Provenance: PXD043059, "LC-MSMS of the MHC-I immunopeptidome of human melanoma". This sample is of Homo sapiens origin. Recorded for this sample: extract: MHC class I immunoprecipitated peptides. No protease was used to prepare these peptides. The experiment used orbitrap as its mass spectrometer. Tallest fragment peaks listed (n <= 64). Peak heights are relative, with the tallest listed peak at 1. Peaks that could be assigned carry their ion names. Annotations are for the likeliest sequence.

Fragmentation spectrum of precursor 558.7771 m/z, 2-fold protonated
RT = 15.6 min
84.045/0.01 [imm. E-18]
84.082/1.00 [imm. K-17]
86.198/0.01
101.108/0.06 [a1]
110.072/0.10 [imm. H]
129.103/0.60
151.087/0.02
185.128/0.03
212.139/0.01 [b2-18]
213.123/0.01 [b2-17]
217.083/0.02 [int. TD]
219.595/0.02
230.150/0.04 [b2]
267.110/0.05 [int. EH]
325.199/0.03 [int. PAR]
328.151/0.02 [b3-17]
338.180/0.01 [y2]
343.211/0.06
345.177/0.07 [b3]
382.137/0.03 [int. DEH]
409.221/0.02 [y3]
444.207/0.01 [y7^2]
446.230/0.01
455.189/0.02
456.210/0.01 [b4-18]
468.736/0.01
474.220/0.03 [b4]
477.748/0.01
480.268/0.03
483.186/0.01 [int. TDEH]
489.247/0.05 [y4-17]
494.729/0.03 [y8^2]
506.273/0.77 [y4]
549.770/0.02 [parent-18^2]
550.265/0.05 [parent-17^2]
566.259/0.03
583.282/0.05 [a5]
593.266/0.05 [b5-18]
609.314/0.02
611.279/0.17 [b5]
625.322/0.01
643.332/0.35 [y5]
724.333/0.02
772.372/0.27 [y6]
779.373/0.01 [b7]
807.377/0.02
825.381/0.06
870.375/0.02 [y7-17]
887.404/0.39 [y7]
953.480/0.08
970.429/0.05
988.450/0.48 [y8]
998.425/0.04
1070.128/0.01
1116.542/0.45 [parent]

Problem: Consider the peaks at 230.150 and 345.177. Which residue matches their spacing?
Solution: Difference 115.027, in line with aspartate (D) (residue mass 115.027).

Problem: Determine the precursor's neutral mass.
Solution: First m/z − 1.00728, then × 2: 1115.540 Da.

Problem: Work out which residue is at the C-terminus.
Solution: That is tyrosine (Y).

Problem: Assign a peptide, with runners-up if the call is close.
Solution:
* KTDEHPARY, probability 0.99

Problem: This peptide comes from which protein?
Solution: Dual specificity calcium/calmodulin-dependent 3',5'-cyclic nucleotide phosphodiesterase 1C (PDE1C, Q14123), residues 679 to 687.

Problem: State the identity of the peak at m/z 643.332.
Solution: The m/z 643.332 peak is y5, meaning the last 5 residues (HPARY), charge 1+.